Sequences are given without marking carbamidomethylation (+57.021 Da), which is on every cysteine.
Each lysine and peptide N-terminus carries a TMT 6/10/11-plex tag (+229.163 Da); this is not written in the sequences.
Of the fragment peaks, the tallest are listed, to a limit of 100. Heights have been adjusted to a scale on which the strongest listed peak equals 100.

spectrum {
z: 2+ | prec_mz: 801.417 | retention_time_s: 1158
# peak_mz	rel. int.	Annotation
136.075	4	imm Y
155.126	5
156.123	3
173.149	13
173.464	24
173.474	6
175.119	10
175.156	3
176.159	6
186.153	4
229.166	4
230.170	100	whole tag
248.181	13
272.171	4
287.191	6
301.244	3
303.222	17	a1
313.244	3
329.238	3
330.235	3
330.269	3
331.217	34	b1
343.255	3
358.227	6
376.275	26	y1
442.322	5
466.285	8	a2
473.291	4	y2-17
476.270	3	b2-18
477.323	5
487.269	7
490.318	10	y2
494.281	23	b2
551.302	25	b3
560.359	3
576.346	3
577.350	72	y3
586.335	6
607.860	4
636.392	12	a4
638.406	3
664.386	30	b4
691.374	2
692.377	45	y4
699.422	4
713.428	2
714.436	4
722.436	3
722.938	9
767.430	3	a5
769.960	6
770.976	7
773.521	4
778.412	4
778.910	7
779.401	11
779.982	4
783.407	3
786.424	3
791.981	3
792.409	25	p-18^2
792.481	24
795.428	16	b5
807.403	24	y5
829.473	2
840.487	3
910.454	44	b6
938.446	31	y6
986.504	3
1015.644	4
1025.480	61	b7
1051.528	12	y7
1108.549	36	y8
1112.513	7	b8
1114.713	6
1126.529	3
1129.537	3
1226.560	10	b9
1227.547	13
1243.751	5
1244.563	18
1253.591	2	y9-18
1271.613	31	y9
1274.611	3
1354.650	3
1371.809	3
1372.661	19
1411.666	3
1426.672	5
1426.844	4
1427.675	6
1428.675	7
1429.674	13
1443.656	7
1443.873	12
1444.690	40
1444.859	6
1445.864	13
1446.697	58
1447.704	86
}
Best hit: TYGLMDDSNK
Probability: 0.99
Modifications: only the fixed ones | Calculated mass: 1600.8173 Da | Matched intensity: 54% | Residues whose order the peaks leave open: none
Likely also present: QEVLEQLKR, charge 2, m/z 800.99; its peaks: y1 175.119, b2 487.269, b3 586.335, b4 699.422, y4 773.521, y6 1015.644, y7 1114.713, y8 1243.751

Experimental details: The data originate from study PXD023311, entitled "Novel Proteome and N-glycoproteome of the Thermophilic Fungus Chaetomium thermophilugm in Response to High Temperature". Species of origin: Thermochaetoides thermophila. Recorded for this sample: strain: CGMCC 3.17990; material: mycelium; medium: CCM medium; time: 3 days growth; temperature: 30, 50 and 55 °C mixed in one TMT set; fraction: 15. Digestion of the proteins employed trypsin. MS instrument: Q Exactive Plus | fragmentation: HCD.